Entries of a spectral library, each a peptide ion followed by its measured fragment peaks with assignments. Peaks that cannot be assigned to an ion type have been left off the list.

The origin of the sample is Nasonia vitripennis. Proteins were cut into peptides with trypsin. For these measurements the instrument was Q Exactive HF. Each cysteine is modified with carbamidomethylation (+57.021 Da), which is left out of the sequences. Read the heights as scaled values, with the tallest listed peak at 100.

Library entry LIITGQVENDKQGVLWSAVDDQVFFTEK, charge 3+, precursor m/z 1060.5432
1385.66|100 y12+, 1128.52|92 y9+, 227.17|82 b2+, 1227.60|74 y10+,
1571.75|66 y13+, 1298.62|63 y11+, 671.34|56 y5+, 524.27|37 y4+,
898.47|32 y7+, 1684.82|31 y14+, 1013.49|30 y8+, 770.40|30 y6+,
377.20|26 y3+, 881.43|25 y7-NH3+, 1495.81|24 b14+, 1339.71|24 b12+
Est. probability: 0.99

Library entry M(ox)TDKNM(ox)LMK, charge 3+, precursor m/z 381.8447
129.10|100 y1-H2O+, 147.11|62 y1+, 86.10|60 immonium L/I, 84.08|53 immonium K-NH3,
448.22|38 y7++, 130.09|32 y1-NH3+, 278.15|19 y2+, 104.05|18 immonium M,
652.31|14 y5+, 416.22|14 y7-CH4SO++, 390.71|12 y6++, 87.06|12 immonium N,
391.24|10 y3+, 88.04|9 immonium D
Est. probability: 0.99